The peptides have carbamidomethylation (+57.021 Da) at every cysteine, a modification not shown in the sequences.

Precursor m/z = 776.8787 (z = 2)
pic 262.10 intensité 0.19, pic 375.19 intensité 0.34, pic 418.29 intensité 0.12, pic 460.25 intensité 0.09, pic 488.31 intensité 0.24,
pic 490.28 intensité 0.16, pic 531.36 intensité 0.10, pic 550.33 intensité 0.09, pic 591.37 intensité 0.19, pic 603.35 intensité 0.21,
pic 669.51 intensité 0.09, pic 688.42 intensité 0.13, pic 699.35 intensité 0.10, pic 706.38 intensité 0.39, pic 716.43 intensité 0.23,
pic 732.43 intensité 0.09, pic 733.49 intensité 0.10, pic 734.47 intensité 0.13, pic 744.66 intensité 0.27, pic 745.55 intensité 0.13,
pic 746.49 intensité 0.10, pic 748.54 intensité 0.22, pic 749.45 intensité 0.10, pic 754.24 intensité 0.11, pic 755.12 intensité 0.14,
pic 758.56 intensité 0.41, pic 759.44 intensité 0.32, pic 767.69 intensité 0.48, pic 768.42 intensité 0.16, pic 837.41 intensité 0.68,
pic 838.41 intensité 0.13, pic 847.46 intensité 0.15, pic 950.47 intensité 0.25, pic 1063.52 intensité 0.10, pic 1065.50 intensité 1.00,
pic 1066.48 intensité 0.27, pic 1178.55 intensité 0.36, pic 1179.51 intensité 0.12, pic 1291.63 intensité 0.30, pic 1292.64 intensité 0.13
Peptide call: NM[+15.9949]LIDIMDTSQQK (prob. 99%)
Cleavages seen: 8 of 12
Fragment matches:
m/z 262.10: b(2)
m/z 375.19: b(3)
m/z 460.25: a(4)
m/z 488.31: b(4)
m/z 490.28: y(4)
m/z 591.37: y(5)
m/z 603.35: b(5)
m/z 688.42: a(6) or y(6)-H2O
m/z 699.35: b(6)-NH3
m/z 706.38: y(6)
m/z 716.43: b(6)
m/z 767.69: precursor-H2O^2
m/z 837.41: y(7)
m/z 838.41: y(7)+i
m/z 847.46: b(7)
m/z 950.47: y(8)
m/z 1063.52: b(9)
m/z 1065.50: y(9)
m/z 1066.48: y(9)+i
m/z 1178.55: y(10)
m/z 1179.51: y(10)+i
m/z 1291.63: y(11)
m/z 1292.64: y(11)+i

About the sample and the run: Synthetic tryptic peptide pools, 1 h LC gradient, Orbitrap Fusion Lumos, DDA with HCD, ion trap CID, ETD fragmentation methods. Sample conditions: run type: standard; material: synthetic tryptic peptide pool. Fragmentation was done with CID. Low-resolution MS/MS; allow 0.5 m/z on fragment masses. These are synthetic peptides, not a digest.